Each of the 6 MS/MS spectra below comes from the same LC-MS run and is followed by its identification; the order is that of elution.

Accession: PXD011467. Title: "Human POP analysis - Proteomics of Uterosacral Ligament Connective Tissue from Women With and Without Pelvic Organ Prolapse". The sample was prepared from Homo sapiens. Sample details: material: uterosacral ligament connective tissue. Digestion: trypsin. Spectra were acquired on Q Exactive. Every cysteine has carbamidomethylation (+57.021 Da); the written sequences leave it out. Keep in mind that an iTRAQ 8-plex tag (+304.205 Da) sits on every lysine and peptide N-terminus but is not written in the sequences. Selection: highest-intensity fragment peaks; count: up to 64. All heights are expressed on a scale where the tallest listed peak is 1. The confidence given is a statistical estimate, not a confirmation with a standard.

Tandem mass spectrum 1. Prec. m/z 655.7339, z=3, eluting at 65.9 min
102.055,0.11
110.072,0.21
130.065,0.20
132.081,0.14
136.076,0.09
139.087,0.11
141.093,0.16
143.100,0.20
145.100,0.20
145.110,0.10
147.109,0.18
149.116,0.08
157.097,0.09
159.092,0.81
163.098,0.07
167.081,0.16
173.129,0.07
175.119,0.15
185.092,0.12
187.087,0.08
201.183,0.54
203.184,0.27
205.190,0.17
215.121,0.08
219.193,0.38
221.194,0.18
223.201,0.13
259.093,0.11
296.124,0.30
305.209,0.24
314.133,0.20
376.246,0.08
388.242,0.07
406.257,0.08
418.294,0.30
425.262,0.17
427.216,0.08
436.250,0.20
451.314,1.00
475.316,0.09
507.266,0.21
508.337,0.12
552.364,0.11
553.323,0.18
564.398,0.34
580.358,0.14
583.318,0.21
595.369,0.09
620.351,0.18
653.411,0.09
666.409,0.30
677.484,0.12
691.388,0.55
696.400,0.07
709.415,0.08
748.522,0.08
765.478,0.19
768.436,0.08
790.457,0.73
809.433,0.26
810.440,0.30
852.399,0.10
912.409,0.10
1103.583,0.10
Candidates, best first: {"SDLAVPSELALLK via the M+1 peak": "99%"}
Explained intensity: 33%
Peaks accounted for:
102.055,0.11 <imm E>
110.072,0.21 <unassigned>
130.065,0.20 <unassigned>
132.081,0.14 <unassigned>
136.076,0.09 <unassigned>
139.087,0.11 <unassigned>
141.093,0.16 <unassigned>
143.100,0.20 <unassigned>
145.100,0.20 <unassigned>
145.110,0.10 <unassigned>
147.109,0.18 <unassigned>
149.116,0.08 <unassigned>
157.097,0.09 <unassigned>
159.092,0.81 <unassigned>
163.098,0.07 <unassigned>
167.081,0.16 <unassigned>
173.129,0.07 <unassigned>
175.119,0.15 <unassigned>
185.092,0.12 <unassigned>
187.087,0.08 <unassigned>
201.183,0.54 <unassigned>
203.184,0.27 <unassigned>
205.190,0.17 <unassigned>
215.121,0.08 <unassigned>
219.193,0.38 <unassigned>
221.194,0.18 <unassigned>
223.201,0.13 <unassigned>
259.093,0.11 <unassigned>
296.124,0.30 <int PSE-18>
305.209,0.24 <intact tag>
314.133,0.20 <int PSE>
376.246,0.08 <unassigned>
388.242,0.07 <unassigned>
406.257,0.08 <unassigned>
418.294,0.30 <unassigned>
425.262,0.17 <unassigned>
427.216,0.08 <int PSEL>
436.250,0.20 <unassigned>
451.314,1.00 <y1>
475.316,0.09 <unassigned>
507.266,0.21 <b2>
508.337,0.12 <unassigned>
552.364,0.11 <unassigned>
553.323,0.18 <unassigned>
564.398,0.34 <y2>
580.358,0.14 <unassigned>
583.318,0.21 <unassigned>
595.369,0.09 <unassigned>
620.351,0.18 <b3>
653.411,0.09 <unassigned>
666.409,0.30 <unassigned>
677.484,0.12 <y3>
691.388,0.55 <b4>
696.400,0.07 <unassigned>
709.415,0.08 <unassigned>
748.522,0.08 <y4>
765.478,0.19 <unassigned>
768.436,0.08 <unassigned>
790.457,0.73 <b5>
809.433,0.26 <unassigned>
810.440,0.30 <unassigned>
852.399,0.10 <unassigned>
912.409,0.10 <unassigned>
1103.583,0.10 <b8>

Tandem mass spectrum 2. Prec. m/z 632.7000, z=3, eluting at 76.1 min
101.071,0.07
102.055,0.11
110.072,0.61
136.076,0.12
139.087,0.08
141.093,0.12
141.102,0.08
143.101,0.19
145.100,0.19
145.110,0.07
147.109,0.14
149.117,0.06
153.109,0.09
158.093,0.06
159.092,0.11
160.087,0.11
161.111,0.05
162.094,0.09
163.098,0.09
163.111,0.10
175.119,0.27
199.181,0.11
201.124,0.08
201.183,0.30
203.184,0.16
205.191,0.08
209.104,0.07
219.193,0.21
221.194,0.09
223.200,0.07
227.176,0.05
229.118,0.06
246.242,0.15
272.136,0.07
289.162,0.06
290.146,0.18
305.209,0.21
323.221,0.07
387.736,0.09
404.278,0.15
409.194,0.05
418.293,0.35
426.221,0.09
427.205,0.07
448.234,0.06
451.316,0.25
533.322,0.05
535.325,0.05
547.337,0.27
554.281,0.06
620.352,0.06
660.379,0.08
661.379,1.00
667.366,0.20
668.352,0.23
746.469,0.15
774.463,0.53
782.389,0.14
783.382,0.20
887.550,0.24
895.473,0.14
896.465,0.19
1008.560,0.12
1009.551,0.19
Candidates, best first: {"LENLLLLDLQHNR via the M+1 peak": "85%"}
Explained intensity: 50%
Peaks accounted for:
101.071,0.07 <imm Q>
102.055,0.11 <imm E>
110.072,0.61 <imm H>
136.076,0.12 <unassigned>
139.087,0.08 <unassigned>
141.093,0.12 <unassigned>
141.102,0.08 <unassigned>
143.101,0.19 <unassigned>
145.100,0.19 <unassigned>
145.110,0.07 <unassigned>
147.109,0.14 <unassigned>
149.117,0.06 <unassigned>
153.109,0.09 <unassigned>
158.093,0.06 <y1-17>
159.092,0.11 <unassigned>
160.087,0.11 <unassigned>
161.111,0.05 <unassigned>
162.094,0.09 <unassigned>
163.098,0.09 <unassigned>
163.111,0.10 <unassigned>
175.119,0.27 <y1>
199.181,0.11 <int LL-28>
201.124,0.08 <int LD-28>
201.183,0.30 <unassigned>
203.184,0.16 <unassigned>
205.191,0.08 <unassigned>
209.104,0.07 <unassigned>
219.193,0.21 <unassigned>
221.194,0.09 <unassigned>
223.200,0.07 <unassigned>
227.176,0.05 <int LL>
229.118,0.06 <int LD>
246.242,0.15 <unassigned>
272.136,0.07 <y2-17>
289.162,0.06 <y2>
290.146,0.18 <unassigned>
305.209,0.21 <unassigned>
323.221,0.07 <unassigned>
387.736,0.09 <unassigned>
404.278,0.15 <unassigned>
409.194,0.05 <y3-17>
418.293,0.35 <b1>
426.221,0.09 <y3>
427.205,0.07 <unassigned>
448.234,0.06 <y7(2+)>
451.316,0.25 <unassigned>
533.322,0.05 <unassigned>
535.325,0.05 <unassigned>
547.337,0.27 <b2>
554.281,0.06 <y4>
620.352,0.06 <unassigned>
660.379,0.08 <unassigned>
661.379,1.00 <b3>
667.366,0.20 <y5>
668.352,0.23 <unassigned>
746.469,0.15 <a4>
774.463,0.53 <b4>
782.389,0.14 <y6>
783.382,0.20 <unassigned>
887.550,0.24 <b5>
895.473,0.14 <y7>
896.465,0.19 <unassigned>
1008.560,0.12 <y8>
1009.551,0.19 <unassigned>

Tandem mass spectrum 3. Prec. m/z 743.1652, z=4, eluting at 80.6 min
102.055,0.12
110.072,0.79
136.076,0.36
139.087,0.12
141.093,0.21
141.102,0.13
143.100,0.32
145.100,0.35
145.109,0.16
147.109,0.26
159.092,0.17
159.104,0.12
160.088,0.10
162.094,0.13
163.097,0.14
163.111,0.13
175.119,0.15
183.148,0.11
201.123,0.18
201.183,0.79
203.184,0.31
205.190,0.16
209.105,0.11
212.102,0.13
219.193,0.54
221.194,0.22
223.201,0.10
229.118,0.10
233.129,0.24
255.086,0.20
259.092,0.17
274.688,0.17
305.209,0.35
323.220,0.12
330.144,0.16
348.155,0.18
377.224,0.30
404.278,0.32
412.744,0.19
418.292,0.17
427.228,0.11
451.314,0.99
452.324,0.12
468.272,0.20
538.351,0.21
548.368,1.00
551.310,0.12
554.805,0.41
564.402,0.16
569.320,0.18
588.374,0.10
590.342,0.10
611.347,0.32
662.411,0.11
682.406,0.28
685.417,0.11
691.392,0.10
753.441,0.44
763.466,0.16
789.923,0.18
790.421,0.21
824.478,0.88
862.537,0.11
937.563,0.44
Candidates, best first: {"YTIAALLSPYSYSTTAVVTNPK via the M+1 peak": "99%"}
Explained intensity: 37%
Peaks accounted for:
102.055,0.12 <unassigned>
110.072,0.79 <unassigned>
136.076,0.36 <imm Y>
139.087,0.12 <unassigned>
141.093,0.21 <unassigned>
141.102,0.13 <unassigned>
143.100,0.32 <unassigned>
145.100,0.35 <unassigned>
145.109,0.16 <unassigned>
147.109,0.26 <unassigned>
159.092,0.17 <unassigned>
159.104,0.12 <unassigned>
160.088,0.10 <unassigned>
162.094,0.13 <unassigned>
163.097,0.14 <unassigned>
163.111,0.13 <unassigned>
175.119,0.15 <unassigned>
183.148,0.11 <unassigned>
201.123,0.18 <unassigned>
201.183,0.79 <unassigned>
203.184,0.31 <unassigned>
205.190,0.16 <unassigned>
209.105,0.11 <unassigned>
212.102,0.13 <unassigned>
219.193,0.54 <unassigned>
221.194,0.22 <unassigned>
223.201,0.10 <unassigned>
229.118,0.10 <unassigned>
233.129,0.24 <unassigned>
255.086,0.20 <unassigned>
259.092,0.17 <unassigned>
274.688,0.17 <y2(2+)>
305.209,0.35 <intact tag>
323.220,0.12 <unassigned>
330.144,0.16 <int SPY-18>
348.155,0.18 <int SPY>
377.224,0.30 <unassigned>
404.278,0.32 <unassigned>
412.744,0.19 <unassigned>
418.292,0.17 <unassigned>
427.228,0.11 <unassigned>
451.314,0.99 <y1>
452.324,0.12 <unassigned>
468.272,0.20 <b1>
538.351,0.21 <unassigned>
548.368,1.00 <y2>
551.310,0.12 <b2-18>
554.805,0.41 <unassigned>
564.402,0.16 <unassigned>
569.320,0.18 <b2>
588.374,0.10 <unassigned>
590.342,0.10 <unassigned>
611.347,0.32 <unassigned>
662.411,0.11 <y3>
682.406,0.28 <b3>
685.417,0.11 <unassigned>
691.392,0.10 <unassigned>
753.441,0.44 <b4>
763.466,0.16 <y4>
789.923,0.18 <unassigned>
790.421,0.21 <unassigned>
824.478,0.88 <b5>
862.537,0.11 <unassigned>
937.563,0.44 <b6>

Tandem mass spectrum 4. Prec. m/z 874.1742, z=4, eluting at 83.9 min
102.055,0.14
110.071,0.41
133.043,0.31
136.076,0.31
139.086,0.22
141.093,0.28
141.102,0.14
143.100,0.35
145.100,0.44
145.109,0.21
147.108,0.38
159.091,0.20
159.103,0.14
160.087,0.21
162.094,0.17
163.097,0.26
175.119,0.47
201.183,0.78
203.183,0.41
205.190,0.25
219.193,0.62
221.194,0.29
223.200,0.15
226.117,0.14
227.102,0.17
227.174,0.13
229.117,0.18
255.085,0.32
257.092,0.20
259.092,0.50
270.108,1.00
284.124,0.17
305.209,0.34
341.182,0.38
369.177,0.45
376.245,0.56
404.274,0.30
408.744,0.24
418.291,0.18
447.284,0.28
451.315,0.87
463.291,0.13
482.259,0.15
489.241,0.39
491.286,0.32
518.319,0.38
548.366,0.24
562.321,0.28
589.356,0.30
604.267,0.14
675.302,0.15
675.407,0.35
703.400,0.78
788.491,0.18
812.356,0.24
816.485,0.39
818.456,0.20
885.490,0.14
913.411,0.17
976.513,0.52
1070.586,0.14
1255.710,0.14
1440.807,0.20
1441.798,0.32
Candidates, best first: {"AAAANLCPGDVILAIDGFGTESMTHADAQDR via the M+2 peak": "90%"}
Explained intensity: 41%
Peaks accounted for:
102.055,0.14 <imm E>
110.071,0.41 <imm H>
133.043,0.31 <imm C(cam)>
136.076,0.31 <unassigned>
139.086,0.22 <unassigned>
141.093,0.28 <unassigned>
141.102,0.14 <unassigned>
143.100,0.35 <unassigned>
145.100,0.44 <unassigned>
145.109,0.21 <unassigned>
147.108,0.38 <unassigned>
159.091,0.20 <unassigned>
159.103,0.14 <unassigned>
160.087,0.21 <unassigned>
162.094,0.17 <unassigned>
163.097,0.26 <unassigned>
175.119,0.47 <y1>
201.183,0.78 <unassigned>
203.183,0.41 <unassigned>
205.190,0.25 <unassigned>
219.193,0.62 <unassigned>
221.194,0.29 <unassigned>
223.200,0.15 <unassigned>
226.117,0.14 <unassigned>
227.102,0.17 <unassigned>
227.174,0.13 <unassigned>
229.117,0.18 <unassigned>
255.085,0.32 <unassigned>
257.092,0.20 <unassigned>
259.092,0.50 <unassigned>
270.108,1.00 <int PGD>
284.124,0.17 <unassigned>
305.209,0.34 <intact tag>
341.182,0.38 <unassigned>
369.177,0.45 <int PGDV>
376.245,0.56 <b1>
404.274,0.30 <unassigned>
408.744,0.24 <unassigned>
418.291,0.18 <unassigned>
447.284,0.28 <b2>
451.315,0.87 <unassigned>
463.291,0.13 <unassigned>
482.259,0.15 <int PGDVI>
489.241,0.39 <y4>
491.286,0.32 <unassigned>
518.319,0.38 <b3>
548.366,0.24 <unassigned>
562.321,0.28 <unassigned>
589.356,0.30 <b4>
604.267,0.14 <y5>
675.302,0.15 <y6>
675.407,0.35 <a5>
703.400,0.78 <b5>
788.491,0.18 <a6>
812.356,0.24 <y7>
816.485,0.39 <b6>
818.456,0.20 <unassigned>
885.490,0.14 <unassigned>
913.411,0.17 <y8>
976.513,0.52 <b7>
1070.586,0.14 <unassigned>
1255.710,0.14 <unassigned>
1440.807,0.20 <unassigned>
1441.798,0.32 <unassigned>

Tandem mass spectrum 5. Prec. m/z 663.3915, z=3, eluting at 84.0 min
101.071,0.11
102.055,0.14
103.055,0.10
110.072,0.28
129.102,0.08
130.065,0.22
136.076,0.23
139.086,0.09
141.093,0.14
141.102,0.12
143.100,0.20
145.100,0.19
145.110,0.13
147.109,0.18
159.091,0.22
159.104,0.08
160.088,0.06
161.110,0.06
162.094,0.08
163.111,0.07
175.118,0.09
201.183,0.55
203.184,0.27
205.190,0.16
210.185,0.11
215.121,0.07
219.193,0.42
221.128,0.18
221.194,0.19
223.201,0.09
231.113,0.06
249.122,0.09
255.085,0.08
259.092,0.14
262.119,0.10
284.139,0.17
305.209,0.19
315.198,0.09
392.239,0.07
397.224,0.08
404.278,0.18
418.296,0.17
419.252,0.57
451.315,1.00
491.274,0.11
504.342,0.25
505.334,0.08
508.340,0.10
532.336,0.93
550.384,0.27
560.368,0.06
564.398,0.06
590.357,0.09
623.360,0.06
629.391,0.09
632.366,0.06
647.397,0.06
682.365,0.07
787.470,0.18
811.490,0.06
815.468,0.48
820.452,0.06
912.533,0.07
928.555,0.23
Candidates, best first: {"NLPWLFTFNVK via the M+1 peak": "99%"}
Explained intensity: 41%
Peaks accounted for:
101.071,0.11 <unassigned>
102.055,0.14 <unassigned>
103.055,0.10 <unassigned>
110.072,0.28 <unassigned>
129.102,0.08 <unassigned>
130.065,0.22 <unassigned>
136.076,0.23 <unassigned>
139.086,0.09 <unassigned>
141.093,0.14 <unassigned>
141.102,0.12 <unassigned>
143.100,0.20 <unassigned>
145.100,0.19 <unassigned>
145.110,0.13 <unassigned>
147.109,0.18 <unassigned>
159.091,0.22 <imm W>
159.104,0.08 <unassigned>
160.088,0.06 <unassigned>
161.110,0.06 <unassigned>
162.094,0.08 <unassigned>
163.111,0.07 <unassigned>
175.118,0.09 <unassigned>
201.183,0.55 <unassigned>
203.184,0.27 <unassigned>
205.190,0.16 <unassigned>
210.185,0.11 <unassigned>
215.121,0.07 <unassigned>
219.193,0.42 <unassigned>
221.128,0.18 <unassigned>
221.194,0.19 <unassigned>
223.201,0.09 <unassigned>
231.113,0.06 <unassigned>
249.122,0.09 <unassigned>
255.085,0.08 <unassigned>
259.092,0.14 <unassigned>
262.119,0.10 <unassigned>
284.139,0.17 <unassigned>
305.209,0.19 <intact tag>
315.198,0.09 <unassigned>
392.239,0.07 <unassigned>
397.224,0.08 <unassigned>
404.278,0.18 <unassigned>
418.296,0.17 <unassigned>
419.252,0.57 <b1>
451.315,1.00 <y1>
491.274,0.11 <unassigned>
504.342,0.25 <a2>
505.334,0.08 <unassigned>
508.340,0.10 <unassigned>
532.336,0.93 <b2>
550.384,0.27 <y2>
560.368,0.06 <unassigned>
564.398,0.06 <unassigned>
590.357,0.09 <unassigned>
623.360,0.06 <unassigned>
629.391,0.09 <b3>
632.366,0.06 <unassigned>
647.397,0.06 <y3-17>
682.365,0.07 <unassigned>
787.470,0.18 <a4>
811.490,0.06 <y4>
815.468,0.48 <b4>
820.452,0.06 <unassigned>
912.533,0.07 <y5>
928.555,0.23 <b5>

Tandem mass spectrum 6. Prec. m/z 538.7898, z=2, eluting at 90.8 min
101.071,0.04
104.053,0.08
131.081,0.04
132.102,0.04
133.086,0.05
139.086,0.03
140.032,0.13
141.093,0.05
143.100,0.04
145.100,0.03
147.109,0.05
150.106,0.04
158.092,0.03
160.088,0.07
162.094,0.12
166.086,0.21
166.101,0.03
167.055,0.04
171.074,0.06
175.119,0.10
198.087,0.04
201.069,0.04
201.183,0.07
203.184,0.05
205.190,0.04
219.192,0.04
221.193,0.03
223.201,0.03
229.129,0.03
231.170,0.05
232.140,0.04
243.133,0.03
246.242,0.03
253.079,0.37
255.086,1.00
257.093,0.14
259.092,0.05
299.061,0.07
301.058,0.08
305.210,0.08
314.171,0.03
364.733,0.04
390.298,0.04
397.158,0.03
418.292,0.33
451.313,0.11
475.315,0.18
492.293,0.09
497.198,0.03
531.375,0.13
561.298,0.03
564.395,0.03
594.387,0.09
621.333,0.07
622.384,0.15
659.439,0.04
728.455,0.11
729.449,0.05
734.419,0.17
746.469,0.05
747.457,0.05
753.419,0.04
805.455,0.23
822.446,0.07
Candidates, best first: {"LGFMSAF": "95%"}
Explained intensity: 22%
Peptide ends: one end was not made by the enzyme
Peaks accounted for:
101.071,0.04 <unassigned>
104.053,0.08 <imm M>
131.081,0.04 <unassigned>
132.102,0.04 <unassigned>
133.086,0.05 <unassigned>
139.086,0.03 <unassigned>
140.032,0.13 <unassigned>
141.093,0.05 <unassigned>
143.100,0.04 <unassigned>
145.100,0.03 <unassigned>
147.109,0.05 <unassigned>
150.106,0.04 <unassigned>
158.092,0.03 <unassigned>
160.088,0.07 <unassigned>
162.094,0.12 <unassigned>
166.086,0.21 <y1>
166.101,0.03 <unassigned>
167.055,0.04 <unassigned>
171.074,0.06 <unassigned>
175.119,0.10 <unassigned>
198.087,0.04 <unassigned>
201.069,0.04 <unassigned>
201.183,0.07 <unassigned>
203.184,0.05 <unassigned>
205.190,0.04 <unassigned>
219.192,0.04 <unassigned>
221.193,0.03 <unassigned>
223.201,0.03 <unassigned>
229.129,0.03 <unassigned>
231.170,0.05 <unassigned>
232.140,0.04 <unassigned>
243.133,0.03 <unassigned>
246.242,0.03 <unassigned>
253.079,0.37 <unassigned>
255.086,1.00 <unassigned>
257.093,0.14 <unassigned>
259.092,0.05 <unassigned>
299.061,0.07 <unassigned>
301.058,0.08 <unassigned>
305.210,0.08 <intact tag>
314.171,0.03 <unassigned>
364.733,0.04 <unassigned>
390.298,0.04 <a1>
397.158,0.03 <unassigned>
418.292,0.33 <b1>
451.313,0.11 <unassigned>
475.315,0.18 <b2>
492.293,0.09 <unassigned>
497.198,0.03 <unassigned>
531.375,0.13 <unassigned>
561.298,0.03 <unassigned>
564.395,0.03 <unassigned>
594.387,0.09 <a3>
621.333,0.07 <unassigned>
622.384,0.15 <b3>
659.439,0.04 <unassigned>
728.455,0.11 <unassigned>
729.449,0.05 <unassigned>
734.419,0.17 <unassigned>
746.469,0.05 <unassigned>
747.457,0.05 <unassigned>
753.419,0.04 <b4>
805.455,0.23 <unassigned>
822.446,0.07 <b5-18>